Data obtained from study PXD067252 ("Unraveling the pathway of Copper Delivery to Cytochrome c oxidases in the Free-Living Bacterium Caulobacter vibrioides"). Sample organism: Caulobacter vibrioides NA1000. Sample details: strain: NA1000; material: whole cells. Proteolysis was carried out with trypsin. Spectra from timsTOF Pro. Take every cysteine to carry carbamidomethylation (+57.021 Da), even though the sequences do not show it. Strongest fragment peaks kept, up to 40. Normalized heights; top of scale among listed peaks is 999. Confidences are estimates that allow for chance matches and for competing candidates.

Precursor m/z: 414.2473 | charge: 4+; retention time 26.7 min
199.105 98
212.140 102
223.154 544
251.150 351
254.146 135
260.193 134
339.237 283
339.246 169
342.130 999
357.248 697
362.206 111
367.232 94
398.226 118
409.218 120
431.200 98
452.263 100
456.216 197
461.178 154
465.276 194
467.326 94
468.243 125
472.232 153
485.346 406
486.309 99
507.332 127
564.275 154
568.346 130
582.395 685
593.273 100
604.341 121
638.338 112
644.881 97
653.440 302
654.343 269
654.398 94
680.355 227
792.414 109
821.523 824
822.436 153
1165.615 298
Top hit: LHPEDLKPAAPKPLK - secure, 99%
PTMs: none
Formula: C77H128N20O20
Theoretical neutral mass: 1652.9614 Da
Precursor mass error: -0.8 ppm
Explained intensity: 57%
Backbone bonds with an ion: 7 of 14
Protein: MuttS related protein (CCNA_03855, A0A0H3CCN6)
Protein positions: 66-80
Residues whose order the peaks leave open: L1-H2, P3-K7, P8-A9, L14-K15
What each peak is:
199.105 98 unassigned
212.140 102 unassigned
223.154 544 a2
251.150 351 b2
254.146 135 unassigned
260.193 134 y2
339.237 283 y3-H2O
339.246 169 unassigned
342.130 999 internal-PED
357.248 697 y3
362.206 111 unassigned
367.232 94 unassigned
398.226 118 unassigned
409.218 120 unassigned
431.200 98 unassigned
452.263 100 unassigned
456.216 197 unassigned
461.178 154 unassigned
465.276 194 unassigned
467.326 94 unassigned
468.243 125 unassigned
472.232 153 unassigned
485.346 406 y4
486.309 99 unassigned
507.332 127 unassigned
564.275 154 unassigned
568.346 130 unassigned
582.395 685 y5
593.273 100 unassigned
604.341 121 unassigned
638.338 112 unassigned
644.881 97 y12-H2O²⁺
653.440 302 y6
654.343 269 unassigned
654.398 94 unassigned
680.355 227 unassigned
792.414 109 unassigned
821.523 824 y8
822.436 153 unassigned
1165.615 298 unassigned